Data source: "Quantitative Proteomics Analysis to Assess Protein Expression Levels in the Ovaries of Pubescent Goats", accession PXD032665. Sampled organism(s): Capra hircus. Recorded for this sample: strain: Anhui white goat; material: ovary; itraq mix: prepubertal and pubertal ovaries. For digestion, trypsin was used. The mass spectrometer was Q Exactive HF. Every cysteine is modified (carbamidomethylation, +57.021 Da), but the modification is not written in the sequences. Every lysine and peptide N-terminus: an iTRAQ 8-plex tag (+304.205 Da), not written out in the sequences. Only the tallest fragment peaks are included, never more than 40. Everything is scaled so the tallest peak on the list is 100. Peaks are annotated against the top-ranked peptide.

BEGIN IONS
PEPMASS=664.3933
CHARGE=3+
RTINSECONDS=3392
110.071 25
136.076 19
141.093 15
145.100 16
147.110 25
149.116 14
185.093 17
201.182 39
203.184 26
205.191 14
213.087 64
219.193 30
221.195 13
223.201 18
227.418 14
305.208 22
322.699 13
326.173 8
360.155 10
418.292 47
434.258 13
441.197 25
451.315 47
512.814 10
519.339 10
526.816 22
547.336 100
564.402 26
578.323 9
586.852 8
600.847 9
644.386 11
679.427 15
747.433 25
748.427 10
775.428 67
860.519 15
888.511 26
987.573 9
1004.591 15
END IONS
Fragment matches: y1 451.315, y2 564.402, y3 679.427, y6 1004.591, b1 418.292, b2 547.336, b3 644.386, b4 775.428, b5 888.511, b6 987.573, a2 519.339, a4 747.433, a5 860.519, int(PD-28) 185.093, int(PD) 213.087, int(PDLD) 441.197, intact tag 305.208
Candidate sequences:
* LEPMIVPDLDLK, almost certain, 99%
Molecular formula: C77[13C]14H155N19[15N]2O25S | Calculated mass: 1990.1634 Da | Intensity explained: 59% | Bonds covered: 9 of 11 | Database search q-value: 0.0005 | From protein: SEC23-interacting protein (SEC23IP, A0A452ELU4) | Measured neutral mass: 1990.158 Da